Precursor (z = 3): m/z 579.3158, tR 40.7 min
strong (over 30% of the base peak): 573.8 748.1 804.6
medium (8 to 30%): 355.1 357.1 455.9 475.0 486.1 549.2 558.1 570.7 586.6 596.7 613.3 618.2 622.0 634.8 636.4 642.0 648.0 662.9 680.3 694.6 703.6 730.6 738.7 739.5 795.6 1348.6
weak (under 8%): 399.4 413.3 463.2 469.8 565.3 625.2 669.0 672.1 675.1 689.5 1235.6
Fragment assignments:
m/z 455.9: b8-H2O²⁺
m/z 565.3: y5
m/z 586.6: b10²⁺
m/z 613.3: b11-NH3²⁺ or b11-H2O²⁺
m/z 622.0: b11²⁺
m/z 648.0: y11²⁺
m/z 680.3: y6
m/z 694.6: b12-H2O²⁺
m/z 703.6: b12²⁺
m/z 738.7: b13²⁺ or y13-H2O²⁺
m/z 748.1: y13²⁺
m/z 795.6: b14²⁺ or y14-H2O²⁺
m/z 804.6: y14²⁺
Possible identities:
1. KLSISRENQDAYAIK: confident
Calculated monoisotopic mass: 1734.9264 Da; Error: -0.5 ppm; Explained intensity: 49%; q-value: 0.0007; Source protein: acetyl-CoA C-acetyltransferase (ACAT1, A0A6J0UHU2)

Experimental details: Sample from Pogona vitticeps. Peptides were produced with trypsin as the protease. MS/MS acquired on Orbitrap Fusion Lumos. MS2 resolution: low (0.5 m/z tolerance).